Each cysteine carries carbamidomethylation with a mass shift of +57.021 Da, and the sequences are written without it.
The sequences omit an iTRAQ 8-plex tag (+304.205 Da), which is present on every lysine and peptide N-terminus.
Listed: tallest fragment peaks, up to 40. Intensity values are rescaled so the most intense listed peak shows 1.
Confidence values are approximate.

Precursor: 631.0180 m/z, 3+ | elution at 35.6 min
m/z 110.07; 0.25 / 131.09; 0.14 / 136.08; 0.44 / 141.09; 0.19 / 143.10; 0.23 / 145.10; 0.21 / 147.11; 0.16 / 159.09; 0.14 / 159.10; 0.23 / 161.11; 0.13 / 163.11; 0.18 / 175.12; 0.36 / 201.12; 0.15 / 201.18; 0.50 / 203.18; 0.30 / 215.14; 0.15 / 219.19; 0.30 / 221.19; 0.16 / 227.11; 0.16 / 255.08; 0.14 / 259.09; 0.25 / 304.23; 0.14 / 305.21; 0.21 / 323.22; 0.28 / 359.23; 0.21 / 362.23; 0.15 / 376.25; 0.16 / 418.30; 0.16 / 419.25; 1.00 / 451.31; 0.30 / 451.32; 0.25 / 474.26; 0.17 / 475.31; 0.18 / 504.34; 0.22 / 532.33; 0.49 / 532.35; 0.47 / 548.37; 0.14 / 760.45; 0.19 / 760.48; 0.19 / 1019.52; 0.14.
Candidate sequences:
- NLVEISENTIDIAR, high
Mods: only the fixed ones; Monoisotopic mass: 1890.0365 Da; Precursor error: -2.3 ppm; Intensity explained: 27%; Protein's organism: Arachis hypogaea; Residues the ladder does not order: V3-E4, I5-I10, I12-A13
Fragment ions: y1 (175.12); y3 (359.23); b1 (419.25); y4 (474.26); a2 (504.34); b2 (532.33); b4 (760.45)

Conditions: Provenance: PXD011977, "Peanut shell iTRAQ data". The sample comes from Arachis hypogaea. Experimental condition: run type: fraction series; material: shell; extract: high-pH reversed-phase peptide fraction; itraq channels: mixed treatment conditions. Protein digestion was performed with trypsin. Which instrument? TripleTOF 5600.